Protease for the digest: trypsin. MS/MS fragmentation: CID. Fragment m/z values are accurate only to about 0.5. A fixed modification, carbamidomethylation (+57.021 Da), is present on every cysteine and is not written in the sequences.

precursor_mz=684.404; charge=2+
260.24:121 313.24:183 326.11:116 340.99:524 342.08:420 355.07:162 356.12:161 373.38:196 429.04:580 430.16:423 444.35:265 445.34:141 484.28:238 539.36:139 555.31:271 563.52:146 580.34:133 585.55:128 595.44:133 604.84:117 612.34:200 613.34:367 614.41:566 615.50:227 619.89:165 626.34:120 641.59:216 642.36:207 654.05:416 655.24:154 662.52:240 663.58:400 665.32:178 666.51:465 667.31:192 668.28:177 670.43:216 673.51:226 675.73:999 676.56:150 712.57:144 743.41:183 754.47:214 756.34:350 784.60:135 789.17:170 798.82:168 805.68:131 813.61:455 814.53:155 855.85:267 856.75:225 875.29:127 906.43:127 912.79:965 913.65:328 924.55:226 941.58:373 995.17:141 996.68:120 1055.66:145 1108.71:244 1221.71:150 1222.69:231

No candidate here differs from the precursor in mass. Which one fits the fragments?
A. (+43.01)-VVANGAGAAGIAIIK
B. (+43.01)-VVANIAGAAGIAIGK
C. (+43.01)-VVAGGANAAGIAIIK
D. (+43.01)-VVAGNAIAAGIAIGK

A

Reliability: probable
Annotated peaks: y2 = 260.24, y3 = 373.38, y4 = 444.35, y6 = 614.41, y8 = 756.34, y9 = 813.61, y11 = 941.58, y12 = 1055.66, y14++ = 613.34, b3 = 313.24, b5 = 484.28, b6 = 555.31, b7 = 612.34, b9 = 754.47, b11 = 924.55, b13 = 1108.71, b14 = 1221.71, y5-H2O = 539.36, b8-H2O = 665.32, b11-H2O = 906.43, p-H2O++ = 675.73, y6 isotope = 615.50, y9 isotope = 814.53